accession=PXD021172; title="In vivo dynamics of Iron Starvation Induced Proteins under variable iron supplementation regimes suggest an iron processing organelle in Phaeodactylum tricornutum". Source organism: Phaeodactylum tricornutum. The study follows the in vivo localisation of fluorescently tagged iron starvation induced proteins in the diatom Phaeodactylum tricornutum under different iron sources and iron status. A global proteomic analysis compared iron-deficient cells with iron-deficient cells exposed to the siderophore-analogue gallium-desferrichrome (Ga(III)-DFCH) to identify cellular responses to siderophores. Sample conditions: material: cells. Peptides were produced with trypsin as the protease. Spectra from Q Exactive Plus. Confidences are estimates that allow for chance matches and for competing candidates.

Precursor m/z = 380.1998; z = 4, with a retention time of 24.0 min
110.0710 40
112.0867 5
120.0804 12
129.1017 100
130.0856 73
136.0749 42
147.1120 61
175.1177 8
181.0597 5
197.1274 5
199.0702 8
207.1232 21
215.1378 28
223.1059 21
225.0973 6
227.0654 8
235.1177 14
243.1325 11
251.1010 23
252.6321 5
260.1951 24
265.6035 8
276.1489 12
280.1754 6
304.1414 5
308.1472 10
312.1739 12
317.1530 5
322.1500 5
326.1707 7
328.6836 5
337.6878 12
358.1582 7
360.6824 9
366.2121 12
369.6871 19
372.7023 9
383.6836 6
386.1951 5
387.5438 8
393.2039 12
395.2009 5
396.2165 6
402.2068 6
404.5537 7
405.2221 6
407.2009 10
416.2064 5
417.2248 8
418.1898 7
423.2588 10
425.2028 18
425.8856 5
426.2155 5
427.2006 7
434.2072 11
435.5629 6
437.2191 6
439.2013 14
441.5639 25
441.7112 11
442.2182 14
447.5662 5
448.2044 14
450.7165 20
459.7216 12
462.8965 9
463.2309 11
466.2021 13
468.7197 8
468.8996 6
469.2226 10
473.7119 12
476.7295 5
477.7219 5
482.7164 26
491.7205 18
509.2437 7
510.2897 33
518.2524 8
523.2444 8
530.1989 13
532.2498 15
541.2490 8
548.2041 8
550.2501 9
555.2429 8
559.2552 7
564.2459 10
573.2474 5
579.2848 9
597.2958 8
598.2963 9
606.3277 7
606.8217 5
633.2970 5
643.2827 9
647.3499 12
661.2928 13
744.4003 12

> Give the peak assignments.
- y1, 147.1120
- y2, 260.1951
- y3, 423.2588
- y4, 510.2897
- y5, 647.3499
- y6, 744.4003
- y6^2+, 372.7023
- y9^3+, 387.5438
- y10^3+, 425.8856
- y11^3+, 468.8996
- b2, 243.1325
- b3, 358.1582
- b5, 661.2928
- y1-H2O, 129.1017
- y1-NH3, 130.0856
- b5-CH4SO, 597.2958
- b5-H2O, 643.2827
- a2, 215.1378
- a5, 633.2970
- internal-PHS, 322.1500
- internal-M[+15.9949]RI, 417.2248
- internal-DM[+15.9949]RI, 532.2498
- internal-PHSYL, 598.2963
- H immonium, 110.0710
- R-NH3 immonium, 112.0867
- Y immonium, 136.0749

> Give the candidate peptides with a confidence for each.
- LEDM[+15.9949]RIPHSYLK (prob. 0.99)

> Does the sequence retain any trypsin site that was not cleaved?
Missed cleavages: 1; C-terminal to R5.

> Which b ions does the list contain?
b2, b3 and b5.

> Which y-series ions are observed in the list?
y1, y2, y3, y4, y5, y6, y9, y10 and y11.

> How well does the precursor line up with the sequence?
Calculated m/z: 380.2000; error: -0.5 ppm.